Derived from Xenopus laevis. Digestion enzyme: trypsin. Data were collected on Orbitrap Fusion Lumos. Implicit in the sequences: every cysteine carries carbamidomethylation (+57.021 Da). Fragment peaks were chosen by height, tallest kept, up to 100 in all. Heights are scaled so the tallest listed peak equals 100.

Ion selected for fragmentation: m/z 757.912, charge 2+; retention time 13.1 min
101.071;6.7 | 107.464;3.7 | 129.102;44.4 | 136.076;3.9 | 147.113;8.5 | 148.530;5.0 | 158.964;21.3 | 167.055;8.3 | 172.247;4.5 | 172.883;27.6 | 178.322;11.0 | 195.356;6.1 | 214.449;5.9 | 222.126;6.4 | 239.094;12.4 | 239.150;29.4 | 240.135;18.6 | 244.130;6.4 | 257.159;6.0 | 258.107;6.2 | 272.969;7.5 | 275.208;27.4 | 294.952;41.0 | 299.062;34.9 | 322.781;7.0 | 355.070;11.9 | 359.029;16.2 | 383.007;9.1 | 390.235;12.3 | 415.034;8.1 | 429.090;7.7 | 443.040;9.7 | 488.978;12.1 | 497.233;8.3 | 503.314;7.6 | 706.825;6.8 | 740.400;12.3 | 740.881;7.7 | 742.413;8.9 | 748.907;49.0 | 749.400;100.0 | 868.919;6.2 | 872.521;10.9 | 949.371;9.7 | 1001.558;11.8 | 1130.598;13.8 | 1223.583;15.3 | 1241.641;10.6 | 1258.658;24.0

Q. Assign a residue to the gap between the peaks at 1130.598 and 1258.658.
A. Gap 128.060: glutamine (Q), residue mass 128.059.

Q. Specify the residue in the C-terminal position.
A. That is lysine (K).

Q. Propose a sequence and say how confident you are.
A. QKQEELQQLDKK
Match probability: 99%
Could also be: nothing close

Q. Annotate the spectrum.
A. y1 (147.113), y2 (275.208), y3 (390.235), y4 (503.314), y7 (872.521), y8 (1001.558), y9 (1130.598), y10 (1258.658), b2 (257.159), y1-H2O (129.102), y6-NH3 (742.413), y10-NH3 (1241.641), b2-H2O (239.150), b2-NH3 (240.135), b4-NH3 (497.233), b10-NH3 (1223.583), a1 (101.071), p-H2O++ (748.907), p-NH3++ (749.400), DK internal (244.130), QE internal (258.107)

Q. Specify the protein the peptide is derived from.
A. Plectin isoform X1 (plec.S, A0A8J1L4U2), residues 3406 to 3417; the same sequence is also encoded elsewhere (other genes: 3).

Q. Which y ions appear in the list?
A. y1, y2, y3, y4, y7, y8, y9 and y10.

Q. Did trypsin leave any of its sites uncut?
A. 2, on the C-terminal side of K2 and K11.

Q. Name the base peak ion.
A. m/z: 749.400 | Ion: p-NH3++ | Description: the whole peptide after loss of ammonia